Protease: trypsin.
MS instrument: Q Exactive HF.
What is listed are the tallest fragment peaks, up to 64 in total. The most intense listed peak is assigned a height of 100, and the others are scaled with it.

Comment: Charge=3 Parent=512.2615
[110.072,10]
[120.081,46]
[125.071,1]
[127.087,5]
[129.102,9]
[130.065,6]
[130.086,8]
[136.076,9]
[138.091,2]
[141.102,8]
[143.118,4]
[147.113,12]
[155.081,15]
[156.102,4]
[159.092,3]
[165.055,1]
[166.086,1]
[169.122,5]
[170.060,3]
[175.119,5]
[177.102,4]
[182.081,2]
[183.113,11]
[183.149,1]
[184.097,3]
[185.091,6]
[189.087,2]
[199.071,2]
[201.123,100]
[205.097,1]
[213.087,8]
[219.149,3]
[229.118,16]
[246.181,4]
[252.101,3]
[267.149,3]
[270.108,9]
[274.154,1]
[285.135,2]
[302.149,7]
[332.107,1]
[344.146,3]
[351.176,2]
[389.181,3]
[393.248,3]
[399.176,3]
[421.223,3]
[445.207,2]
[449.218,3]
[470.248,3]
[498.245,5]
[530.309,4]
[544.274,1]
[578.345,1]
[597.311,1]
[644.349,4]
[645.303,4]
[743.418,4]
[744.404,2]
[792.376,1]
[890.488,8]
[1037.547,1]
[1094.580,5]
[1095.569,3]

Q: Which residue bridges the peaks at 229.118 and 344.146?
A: The interval measures 115.028 and matches aspartate (D), residue mass 115.027.

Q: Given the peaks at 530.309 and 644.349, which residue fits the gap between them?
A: Observed difference: 114.040. Matching residue: asparagine (N). Residue mass: 114.043.

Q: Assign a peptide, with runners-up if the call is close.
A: DLDPGFFVNHFVK, 0.99

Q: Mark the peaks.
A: y1 +K 147.11, y2 +V 246.18, y3 +F 393.25, y4 +H 530.31, y5 +N 644.35, y6 +V 743.42, y7 +F 890.49, y8 +F 1037.55, y9 +G 1094.58, b2 +DL 229.12, b3 +D 344.15, b11²⁺ 645.30, y1-H2O 129.10, y1-NH3 130.09, a2 201.12, internal-PG-CO 127.09, internal-PG 155.08, internal-GF-CO 177.10, internal-DP-CO 185.09, internal-GF 205.10, internal-DP 213.09, internal-DPG 270.11, internal-HF 285.14, internal-PGF 302.15, internal-VNH 351.18, internal-NHF 399.18, internal-PGFF 449.22, internal-FVNH 498.25, imm(H) 110.07, imm(F) 120.08

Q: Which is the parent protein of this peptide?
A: 3-hydroxyisobutyrate dehydrogenase-like 1, mitochondrial (LOC100782678, I1KPW7), residues 265 to 277.

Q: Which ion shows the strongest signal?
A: What appears at m/z 201.123 is a2, namely the first 2 residues (DL), charge 1+, minus CO.

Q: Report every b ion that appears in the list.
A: b2, b3 and b11.